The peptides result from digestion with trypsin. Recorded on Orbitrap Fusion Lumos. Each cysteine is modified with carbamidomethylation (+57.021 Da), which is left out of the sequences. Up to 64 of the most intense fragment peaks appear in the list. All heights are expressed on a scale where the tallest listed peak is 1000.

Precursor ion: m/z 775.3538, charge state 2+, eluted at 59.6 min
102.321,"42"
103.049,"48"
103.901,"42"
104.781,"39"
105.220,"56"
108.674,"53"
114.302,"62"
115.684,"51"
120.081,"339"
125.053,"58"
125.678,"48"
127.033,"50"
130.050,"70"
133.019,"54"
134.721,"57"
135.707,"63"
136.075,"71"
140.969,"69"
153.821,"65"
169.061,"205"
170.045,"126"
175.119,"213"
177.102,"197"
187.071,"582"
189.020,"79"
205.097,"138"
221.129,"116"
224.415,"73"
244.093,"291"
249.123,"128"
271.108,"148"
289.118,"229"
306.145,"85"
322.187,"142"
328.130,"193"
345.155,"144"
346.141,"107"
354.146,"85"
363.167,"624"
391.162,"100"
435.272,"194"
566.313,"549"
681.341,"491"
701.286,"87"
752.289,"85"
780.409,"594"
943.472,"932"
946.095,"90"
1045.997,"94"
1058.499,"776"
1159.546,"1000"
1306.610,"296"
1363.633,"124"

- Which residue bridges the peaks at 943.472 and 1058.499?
  The gap equals 115.027 and corresponds to aspartate (D), which has a residue mass of 115.027.

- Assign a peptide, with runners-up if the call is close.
  GEGFTDYVDMIFR
How sure: 99%

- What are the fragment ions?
  imm(F) at 120.08; imm(Y) at 136.08; b2-H2O at 169.06; y1 at 175.12; internal-GF-CO at 177.10; b2 at 187.07; internal-GF at 205.10; internal-FT-CO at 221.13; b3 at 244.09; internal-FT at 249.12; internal-GFT at 306.15; y2 at 322.19; internal-VDM at 346.14; a4 at 363.17; b4 at 391.16; y3 at 435.27; y4 at 566.31; y5 at 681.34; b7-H2O at 752.29; y6 at 780.41; y7 at 943.47; y8 at 1058.50; y9 at 1159.55; y10 at 1306.61; y11 at 1363.63

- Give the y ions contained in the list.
  y1, y2, y3, y4, y5, y6, y7, y8, y9, y10 and y11.

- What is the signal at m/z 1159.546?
  m/z 1159.546 is due to y9, that is, the last 9 residues (TDYVDMIFR), charge 1+.

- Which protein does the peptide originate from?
  Magnesium transporter CorA (CTI16_01820, A0A3R8N5C1), residues 120 to 132; number of other genes with the same peptide: 4.

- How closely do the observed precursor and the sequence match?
  Referenced to the computed m/z of 775.3532, the error is +0.8 ppm.